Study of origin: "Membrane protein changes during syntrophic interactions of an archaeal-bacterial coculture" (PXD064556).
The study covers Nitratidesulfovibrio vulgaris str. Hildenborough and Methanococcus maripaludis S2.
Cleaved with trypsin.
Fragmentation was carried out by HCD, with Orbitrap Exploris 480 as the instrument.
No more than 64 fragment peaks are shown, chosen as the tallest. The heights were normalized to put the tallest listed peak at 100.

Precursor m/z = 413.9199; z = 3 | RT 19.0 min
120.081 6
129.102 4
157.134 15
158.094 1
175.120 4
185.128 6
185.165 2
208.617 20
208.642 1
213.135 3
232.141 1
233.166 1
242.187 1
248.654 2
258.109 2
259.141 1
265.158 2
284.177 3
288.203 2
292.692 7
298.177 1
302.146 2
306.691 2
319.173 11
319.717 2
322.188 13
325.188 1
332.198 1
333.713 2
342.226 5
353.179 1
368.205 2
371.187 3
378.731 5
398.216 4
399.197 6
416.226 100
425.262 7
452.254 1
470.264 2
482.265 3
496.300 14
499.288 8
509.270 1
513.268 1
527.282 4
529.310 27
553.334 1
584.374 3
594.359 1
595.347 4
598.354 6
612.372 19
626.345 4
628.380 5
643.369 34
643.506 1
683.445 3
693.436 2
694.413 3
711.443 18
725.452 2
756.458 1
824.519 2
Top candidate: LKEQIVLPSGR (near certain)
Modifications: none | Elemental formula: C55H98N16O16 | Theoretical neutral mass: 1238.7347 Da | Bond coverage: 8 of 10 | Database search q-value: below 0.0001 | Protein match: Large ribosomal subunit protein uL1 (rpl1, Q6M0L0) | Location: 44-54 | Taxon: Methanococcus maripaludis | Precursor neutral mass: 1238.738 Da
Peak annotations: y1 175.120, y2 232.141, y3 319.173, y4 416.226, y4^2+ 208.617, y5 529.310, y5^2+ 265.158, y6 628.380, b2 242.187, b4 499.288, b5 612.372, b5^2+ 306.691, b6 711.443, b7 824.519, y1-17 158.094, y3-17 302.146, y4-18 398.216, y4-17 399.197, b4-17 482.265, b5-18 594.359, b5-17 595.347, b5-17^2+ 298.177, b6-18 693.436, b6-17 694.413, b9-17^2+ 496.300, a5 584.374, a6 683.445, internal EQ 258.109, internal EQIV 470.264